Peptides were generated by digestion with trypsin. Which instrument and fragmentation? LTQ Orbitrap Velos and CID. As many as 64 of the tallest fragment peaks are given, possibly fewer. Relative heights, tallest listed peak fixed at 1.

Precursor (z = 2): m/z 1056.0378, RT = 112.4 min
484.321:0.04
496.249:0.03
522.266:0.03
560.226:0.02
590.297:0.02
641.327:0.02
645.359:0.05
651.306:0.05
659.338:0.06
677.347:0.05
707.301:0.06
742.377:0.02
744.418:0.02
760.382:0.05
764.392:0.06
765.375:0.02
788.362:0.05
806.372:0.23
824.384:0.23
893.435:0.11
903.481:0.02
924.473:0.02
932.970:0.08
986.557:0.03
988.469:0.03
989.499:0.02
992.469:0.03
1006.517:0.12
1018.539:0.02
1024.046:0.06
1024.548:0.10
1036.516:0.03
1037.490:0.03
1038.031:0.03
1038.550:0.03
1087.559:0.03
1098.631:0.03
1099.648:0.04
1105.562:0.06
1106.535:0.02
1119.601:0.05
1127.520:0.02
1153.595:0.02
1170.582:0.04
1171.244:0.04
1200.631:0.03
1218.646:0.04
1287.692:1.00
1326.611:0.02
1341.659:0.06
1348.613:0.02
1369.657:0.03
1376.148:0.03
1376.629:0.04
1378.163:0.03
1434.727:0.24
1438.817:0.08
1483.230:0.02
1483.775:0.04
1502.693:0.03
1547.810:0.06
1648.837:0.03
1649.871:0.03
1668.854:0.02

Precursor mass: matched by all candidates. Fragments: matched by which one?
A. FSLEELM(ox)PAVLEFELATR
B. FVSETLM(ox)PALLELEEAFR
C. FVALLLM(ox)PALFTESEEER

Choice B, FVSETLM(ox)PALLELEEAFR. Number of matched b and y ions: 0 for A, 15 for B and 1 for C.

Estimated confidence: 99%
Peak assignments: 522.266 = y4, 651.306 = y5, 764.392 = y6, 893.435 = y7, 1006.517 = y8, 1119.601 = y9, 1287.692 = y11, 1434.727 = y12, 1547.810 = y13, 932.970 = y16 2+, 677.347 = b6, 824.384 = b7, 992.469 = b9, 1105.562 = b10, 1218.646 = b11, 989.499 = y8-NH3, 659.338 = b6-H2O, 760.382 = b7-CH4SO, 806.372 = b7-H2O, 1200.631 = b11-H2O